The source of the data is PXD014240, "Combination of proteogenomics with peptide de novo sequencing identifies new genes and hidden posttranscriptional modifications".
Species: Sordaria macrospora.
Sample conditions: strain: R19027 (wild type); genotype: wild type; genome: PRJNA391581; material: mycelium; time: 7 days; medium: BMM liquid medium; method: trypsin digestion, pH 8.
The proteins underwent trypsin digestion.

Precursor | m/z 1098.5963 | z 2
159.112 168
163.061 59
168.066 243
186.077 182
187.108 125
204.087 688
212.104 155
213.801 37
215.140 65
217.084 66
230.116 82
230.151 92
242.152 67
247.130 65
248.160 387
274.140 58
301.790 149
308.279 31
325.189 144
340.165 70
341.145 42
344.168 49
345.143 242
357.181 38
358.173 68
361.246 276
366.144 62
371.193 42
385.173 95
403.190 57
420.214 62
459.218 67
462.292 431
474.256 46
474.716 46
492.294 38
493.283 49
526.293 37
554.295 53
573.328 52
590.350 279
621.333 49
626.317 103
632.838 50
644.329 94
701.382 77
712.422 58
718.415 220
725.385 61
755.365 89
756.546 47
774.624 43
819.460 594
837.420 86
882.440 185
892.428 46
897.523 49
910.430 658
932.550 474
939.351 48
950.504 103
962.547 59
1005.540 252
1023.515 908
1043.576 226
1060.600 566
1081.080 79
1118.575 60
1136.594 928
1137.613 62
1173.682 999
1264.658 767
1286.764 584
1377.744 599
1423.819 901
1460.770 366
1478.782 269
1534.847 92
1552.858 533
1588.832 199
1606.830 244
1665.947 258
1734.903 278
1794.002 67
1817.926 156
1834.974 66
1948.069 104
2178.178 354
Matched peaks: {"y2": 248.160, "y3": 361.246, "y4": 462.292, "y5": 590.350, "y6": 718.415, "y7": 819.460, "y8": 932.550, "y9": 1060.600, "y10": 1173.682, "y11": 1286.764, "y12": 1423.819, "y12++": 712.422, "y13": 1552.858, "y14": 1665.947, "y15": 1794.002, "y15++": 897.523, "y17++": 1005.540, "b2": 187.108, "b3": 274.140, "b4": 403.190, "b6": 644.329, "b8": 910.430, "b9": 1023.515, "b10": 1136.594, "b11": 1264.658, "b11++": 632.838, "b12": 1377.744, "b13": 1478.782, "b14": 1606.830, "b15": 1734.903, "y2-H2O": 230.151, "y5-NH3": 573.328, "y6-NH3": 701.382, "y9-NH3": 1043.576, "y13-H2O": 1534.847, "b4-H2O": 385.173, "b6-H2O": 626.317, "b7-H2O": 755.365, "b8-H2O": 892.428, "b10-H2O": 1118.575, "b13-H2O": 1460.770, "b14-H2O": 1588.832, "b16-H2O": 1817.926, "a2": 159.112, "int TQ-H2O": 212.104, "int LT": 215.140, "int SE": 217.084, "int TQ": 230.116, "int QL": 242.152, "int SEQ": 345.143, "int TQQ": 358.173, "int EQL": 371.193, "int TQQT": 459.218, "int HLLQ": 492.294}
What it could be:
1. SVSEQLEHLLQLTQQTLTK (99%)
Elemental formula: C95H162N26O33; Calculated mass: 2195.1798 Da; Explained intensity: 81%; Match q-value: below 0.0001; Protein match: Galactokinase (SMACR_03772, A0A8S8ZGU7); Organism: Sordaria macrospora; Stretches of unproven order: S1-V2, T18-K19